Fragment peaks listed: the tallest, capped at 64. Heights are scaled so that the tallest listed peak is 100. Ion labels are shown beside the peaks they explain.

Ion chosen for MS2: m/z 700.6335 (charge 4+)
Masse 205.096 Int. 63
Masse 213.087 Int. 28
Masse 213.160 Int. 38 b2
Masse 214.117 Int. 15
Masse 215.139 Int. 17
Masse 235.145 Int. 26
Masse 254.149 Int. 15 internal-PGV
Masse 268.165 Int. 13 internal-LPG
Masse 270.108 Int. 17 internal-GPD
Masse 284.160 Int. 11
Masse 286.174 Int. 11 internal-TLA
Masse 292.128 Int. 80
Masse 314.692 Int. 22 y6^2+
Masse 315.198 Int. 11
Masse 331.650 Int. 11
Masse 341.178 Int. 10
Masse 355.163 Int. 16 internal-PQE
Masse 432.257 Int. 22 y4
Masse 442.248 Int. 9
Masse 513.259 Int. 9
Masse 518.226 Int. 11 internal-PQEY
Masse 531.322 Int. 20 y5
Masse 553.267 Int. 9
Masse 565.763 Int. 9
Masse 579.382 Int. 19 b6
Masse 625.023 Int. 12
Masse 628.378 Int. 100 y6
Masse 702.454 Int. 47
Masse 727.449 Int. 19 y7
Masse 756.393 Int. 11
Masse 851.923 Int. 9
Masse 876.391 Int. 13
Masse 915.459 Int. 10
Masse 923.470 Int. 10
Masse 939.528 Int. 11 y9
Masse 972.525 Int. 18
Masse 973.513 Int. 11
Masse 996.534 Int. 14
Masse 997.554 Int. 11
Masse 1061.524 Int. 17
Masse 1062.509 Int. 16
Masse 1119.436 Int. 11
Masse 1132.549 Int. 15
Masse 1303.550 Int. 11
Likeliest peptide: LVLPGVPQEYFQTLAFGPDVPVGTVR 90%
Formula: C132H203N31O36
Monoisotopic mass: 2798.5007 Da
Mass error: +1.5 ppm
Intensity explained: 38%
Bond coverage: 7 of 25
Species: Cupriavidus metallidurans
Observed mass: 2798.505 Da

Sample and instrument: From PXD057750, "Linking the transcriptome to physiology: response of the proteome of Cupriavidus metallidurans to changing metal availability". In terms of species, the sample is from Cupriavidus metallidurans CH34. Ultrasonication, ultracentrifugation into soluble and membrane fractions, SP3 digestion with trypsin/Lys-C, C18 cleanup; 180 min nanoLC gradient, Orbitrap Exploris 480 with FAIMS, label-free. Experimental condition: medium: Tris-buffered mineral salt medium with sodium gluconate. Protein cleavage by trypsin. MS/MS on Orbitrap Exploris 480, fragmentation by HCD.